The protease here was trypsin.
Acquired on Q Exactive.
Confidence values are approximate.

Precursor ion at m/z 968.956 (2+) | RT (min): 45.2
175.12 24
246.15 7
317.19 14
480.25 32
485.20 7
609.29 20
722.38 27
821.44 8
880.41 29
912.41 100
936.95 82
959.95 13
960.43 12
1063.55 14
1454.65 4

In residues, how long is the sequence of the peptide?
17 amino acid residues.

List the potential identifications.
IPGSQDEM[Oxidation]NQVLEYAAR - 0.99

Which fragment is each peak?
y1 at 175.12 | y2 at 246.15 | y3 at 317.19 | y4 at 480.25 | y5 at 609.29 | y6 at 722.38 | y7 at 821.44 | y9 at 1063.55 | y12 at 1454.65 | y16 2+ at 912.41 | y16-CH4SO 2+ at 880.41 | parent-CH4SO 2+ at 936.95 | parent-H2O 2+ at 959.95 | parent-NH3 2+ at 960.43 | internal-PGSQD at 485.20